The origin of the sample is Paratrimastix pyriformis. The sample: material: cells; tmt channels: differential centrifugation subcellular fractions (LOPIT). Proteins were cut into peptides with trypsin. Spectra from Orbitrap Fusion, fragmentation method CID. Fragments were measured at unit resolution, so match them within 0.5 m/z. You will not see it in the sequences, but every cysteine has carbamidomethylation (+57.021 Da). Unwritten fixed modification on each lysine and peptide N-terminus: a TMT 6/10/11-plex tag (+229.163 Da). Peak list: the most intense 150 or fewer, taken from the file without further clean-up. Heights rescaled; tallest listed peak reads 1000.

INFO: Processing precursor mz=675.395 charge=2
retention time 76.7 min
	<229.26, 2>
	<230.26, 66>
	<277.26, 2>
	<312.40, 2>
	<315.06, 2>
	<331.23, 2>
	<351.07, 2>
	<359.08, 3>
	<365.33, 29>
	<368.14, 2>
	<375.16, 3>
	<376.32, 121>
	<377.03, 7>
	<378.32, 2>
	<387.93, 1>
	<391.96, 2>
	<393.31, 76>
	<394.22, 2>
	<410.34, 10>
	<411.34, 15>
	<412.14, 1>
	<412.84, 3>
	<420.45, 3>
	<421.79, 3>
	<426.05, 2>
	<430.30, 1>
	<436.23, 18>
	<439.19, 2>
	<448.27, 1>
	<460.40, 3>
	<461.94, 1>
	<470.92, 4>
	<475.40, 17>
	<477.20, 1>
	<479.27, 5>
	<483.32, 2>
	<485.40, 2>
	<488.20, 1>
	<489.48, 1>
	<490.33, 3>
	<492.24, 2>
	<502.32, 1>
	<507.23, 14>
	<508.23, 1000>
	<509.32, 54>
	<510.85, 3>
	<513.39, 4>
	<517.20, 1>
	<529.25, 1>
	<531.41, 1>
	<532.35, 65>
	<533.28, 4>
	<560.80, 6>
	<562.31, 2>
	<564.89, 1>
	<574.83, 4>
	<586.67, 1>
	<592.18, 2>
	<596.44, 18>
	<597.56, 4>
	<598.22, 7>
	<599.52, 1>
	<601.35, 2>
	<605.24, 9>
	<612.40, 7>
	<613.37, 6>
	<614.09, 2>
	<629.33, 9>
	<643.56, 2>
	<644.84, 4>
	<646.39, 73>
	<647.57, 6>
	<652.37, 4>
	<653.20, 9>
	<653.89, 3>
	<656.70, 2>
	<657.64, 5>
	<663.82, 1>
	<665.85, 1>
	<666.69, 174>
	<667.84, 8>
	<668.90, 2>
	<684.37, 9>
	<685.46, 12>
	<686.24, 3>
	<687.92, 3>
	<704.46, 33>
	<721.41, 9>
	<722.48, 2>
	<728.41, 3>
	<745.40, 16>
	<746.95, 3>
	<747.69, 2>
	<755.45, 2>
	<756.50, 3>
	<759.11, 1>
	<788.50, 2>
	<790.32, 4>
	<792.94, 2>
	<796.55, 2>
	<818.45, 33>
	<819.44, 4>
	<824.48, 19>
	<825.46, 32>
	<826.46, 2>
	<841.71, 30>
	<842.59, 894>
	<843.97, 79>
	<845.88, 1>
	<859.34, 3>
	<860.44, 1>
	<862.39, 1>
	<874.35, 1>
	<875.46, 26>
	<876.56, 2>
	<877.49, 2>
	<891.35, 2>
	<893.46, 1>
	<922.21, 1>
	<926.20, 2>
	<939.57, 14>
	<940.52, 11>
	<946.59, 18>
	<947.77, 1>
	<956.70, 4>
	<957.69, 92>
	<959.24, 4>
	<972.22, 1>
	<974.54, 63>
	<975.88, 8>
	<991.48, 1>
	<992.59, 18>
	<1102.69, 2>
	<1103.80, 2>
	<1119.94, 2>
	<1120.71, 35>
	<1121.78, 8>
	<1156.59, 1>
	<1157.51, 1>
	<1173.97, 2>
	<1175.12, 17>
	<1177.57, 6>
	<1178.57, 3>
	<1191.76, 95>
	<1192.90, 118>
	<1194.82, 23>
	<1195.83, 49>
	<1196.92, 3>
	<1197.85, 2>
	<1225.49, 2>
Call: YDPVNGVK
ID confidence: 0.99
Modified residues: only the fixed ones
Formula: C56[13C]8H102N12[15N]2O17
Monoisotopic mass: 1348.7756 Da
Share of listed intensity explained: 73%
Bond coverage: 6 of 7
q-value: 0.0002
Protein match: Flavodoxin-ferredoxin fusion protein (PAPYR_13542, A0ABQ8UFS8)
Position in protein: 263-270
Taxon: Paratrimastix pyriformis
Measured neutral mass: 1348.775 Da
Identified fragments: b2 = 508.23, y6 = 842.59, parent-H2O^2+ = 666.69, y1 = 376.32, y7 = 957.69, b1 = 393.31, y4 = 646.39, y3 = 532.35, b7 = 974.54, b2 isotope = 509.32, b5 = 818.45, b4 = 704.46, y6-NH3 = 825.46, a1 = 365.33, b6 = 875.46, y4 isotope = 647.57, b5 isotope = 819.44, y3 isotope = 533.28, b1 isotope = 394.22, y6-NH3 isotope = 826.46, b6 isotope = 876.56